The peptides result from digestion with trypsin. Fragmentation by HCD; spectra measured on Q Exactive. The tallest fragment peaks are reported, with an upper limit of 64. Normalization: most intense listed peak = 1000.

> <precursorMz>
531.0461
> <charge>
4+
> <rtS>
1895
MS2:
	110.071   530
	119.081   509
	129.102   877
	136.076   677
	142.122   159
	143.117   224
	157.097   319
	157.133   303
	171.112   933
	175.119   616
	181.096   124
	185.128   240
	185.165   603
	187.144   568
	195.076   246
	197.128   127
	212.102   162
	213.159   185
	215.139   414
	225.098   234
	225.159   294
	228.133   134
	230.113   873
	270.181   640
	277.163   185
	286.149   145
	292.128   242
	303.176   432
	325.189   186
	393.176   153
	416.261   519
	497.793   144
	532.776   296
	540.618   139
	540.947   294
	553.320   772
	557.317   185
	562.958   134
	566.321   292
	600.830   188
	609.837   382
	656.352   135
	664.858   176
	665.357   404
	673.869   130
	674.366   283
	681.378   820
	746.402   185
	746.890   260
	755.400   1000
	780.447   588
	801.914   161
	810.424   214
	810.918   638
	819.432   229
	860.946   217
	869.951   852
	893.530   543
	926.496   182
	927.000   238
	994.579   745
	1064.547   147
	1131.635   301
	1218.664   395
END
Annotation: {"H immonium": 110.07, "internal GV-28": 129.10, "Y immonium": 136.08, "a2": 143.12, "internal GV": 157.10, "b2": 171.11, "y1": 175.12, "internal VI-28": 185.17, "internal IT-28": 187.14, "internal IT-18": 197.13, "internal TQ-18": 212.10, "internal VI": 213.16, "internal IT": 215.14, "internal SH": 225.10, "internal VQ": 228.13, "internal TQ": 230.11, "b3": 270.18, "y4^2+": 277.16, "y2-17": 286.15, "internal QY": 292.13, "y2": 303.18, "internal TQY": 393.18, "y3": 416.26, "y8^2+": 497.79, "y4": 553.32, "y9-18^2+": 557.32, "y9^2+": 566.32, "y10-18^2+": 600.83, "y10^2+": 609.84, "y11-18^2+": 664.86, "y11-17^2+": 665.36, "y11^2+": 673.87, "y5": 681.38, "y12-17^2+": 746.89, "y12^2+": 755.40, "y6": 780.45, "y13-18^2+": 810.42, "y13-17^2+": 810.92, "y13^2+": 819.43, "y14-18^2+": 860.95, "y14^2+": 869.95, "y7": 893.53, "y15^2+": 926.50, "y15^2+ iso1": 927.00, "y8": 994.58, "y9": 1131.64, "y10": 1218.66}
Candidate peptides:
  IGVITQYQSHTLVQHIQR | confident
Mods: none | Chemical formula: C94H153N29O27 | Bonds covered: 16 of 17 | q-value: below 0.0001 | Precursor neutral mass: 2120.155 Da